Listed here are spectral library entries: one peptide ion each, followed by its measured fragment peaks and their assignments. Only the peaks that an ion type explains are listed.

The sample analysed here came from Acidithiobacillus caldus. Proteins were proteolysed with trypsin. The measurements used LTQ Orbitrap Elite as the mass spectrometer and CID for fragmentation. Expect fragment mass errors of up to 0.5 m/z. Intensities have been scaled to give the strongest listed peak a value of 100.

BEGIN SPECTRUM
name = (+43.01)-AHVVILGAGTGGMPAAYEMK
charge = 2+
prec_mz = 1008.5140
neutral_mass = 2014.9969
Mass                    relative abundance [%]  annotation
351.07                  16                      b3
450.30                  36                      b4
563.47                  65                      b5
570.27                  15                      y4
676.55                  33                      b6
733.39                  52                      b7
804.65                  35                      b8
809.35                  82                      y7
861.52                  26                      b9
944.51                  33                      b10-H2O
951.73                  15                      y19²⁺
997.49                  23                      y9
999.17                  55                      precursor-H2O²⁺
1054.52                 35                      y10
1076.73                 14                      b12
1155.39                 21                      y11
1189.74                 17                      b13-H2O
1207.58                 59                      b13
1212.53                 77                      y12
1283.59                 25                      y13
1340.76                 100                     y14
1453.83                 35                      y15
1566.78                 21                      y16
1665.97                 22                      y17
END SPECTRUM
P(correct): 90%

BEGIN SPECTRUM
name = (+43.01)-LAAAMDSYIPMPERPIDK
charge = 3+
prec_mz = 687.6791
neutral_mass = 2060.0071
Mass                    relative abundance [%]  annotation
228.07                  7                       b2
299.11                  12                      b3
370.20                  13                      b4
371.12                  5                       b4 13C
427.91                  7                       y7²⁺
501.24                  5                       b5
541.92                  51                      y9²⁺
598.48                  19                      y10²⁺
616.28                  5                       b6
680.02                  9                       y11²⁺
723.36                  8                       y12²⁺
781.08                  37                      y13²⁺
846.58                  100                     y14²⁺
848.30                  4                       b8-H2O
866.33                  3                       b8
882.13                  57                      y15²⁺
917.64                  30                      y16²⁺
953.19                  41                      y17²⁺
979.42                  12                      b9
980.42                  5                       b9 13C
END SPECTRUM
P(correct): 85%

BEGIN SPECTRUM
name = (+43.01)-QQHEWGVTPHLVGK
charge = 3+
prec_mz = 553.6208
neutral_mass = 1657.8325
Mass                    relative abundance [%]  annotation
277.24                  17                      y5²⁺
325.78                  44                      y6²⁺
376.27                  21                      y7²⁺
505.47                  47                      b8²⁺
535.49                  11                      y5-H2O
544.88                  94                      b9-H2O²⁺
650.52                  100                     y6
651.47                  31                      y6 13C
680.66                  27                      y12²⁺
728.56                  25                      b12²⁺
744.70                  26                      y13²⁺
751.55                  38                      y7
752.52                  20                      y7 13C
792.40                  11                      b6-NH3
809.44                  25                      b6
810.39                  13                      b6 13C
891.49                  15                      b7-NH3
908.49                  25                      b7
END SPECTRUM
P(correct): 85%